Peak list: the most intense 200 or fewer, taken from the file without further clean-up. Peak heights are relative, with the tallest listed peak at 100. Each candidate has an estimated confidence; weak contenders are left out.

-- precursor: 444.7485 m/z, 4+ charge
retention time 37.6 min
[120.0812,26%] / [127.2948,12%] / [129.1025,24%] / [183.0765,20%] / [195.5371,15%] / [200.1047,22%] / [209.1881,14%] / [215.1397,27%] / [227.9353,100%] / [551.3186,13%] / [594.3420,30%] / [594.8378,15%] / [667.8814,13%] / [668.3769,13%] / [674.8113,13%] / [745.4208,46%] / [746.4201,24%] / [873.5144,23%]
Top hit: AQLEFSQVKAEIERK (probable)
PTMs: none
Chemical formula: C78H130N22O25
Calculated monoisotopic mass: 1774.9577 Da
Precursor mass error: +4.0 ppm
Residues whose order the peaks leave open: A1-Q2, L3-E4, S6-V8, A10-K15
What each peak is: y6 at 745.4208, y7 at 873.5144, y10(2+) at 594.3420, y11(2+) at 667.8814, b2 at 200.1047, y1-H2O at 129.1025, b2-NH3 at 183.0765, imm F at 120.0812, y11(2+) 13C at 668.3769, y6 13C at 746.4201

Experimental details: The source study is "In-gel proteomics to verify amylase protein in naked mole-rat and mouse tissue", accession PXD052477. The study covers Mus musculus and Heterocephalus glaber. Sample conditions: extract: in-gel tryptic digest. Enzymatic digestion was performed using trypsin. Mass spectrometer Orbitrap Exploris 480, fragmentation HCD.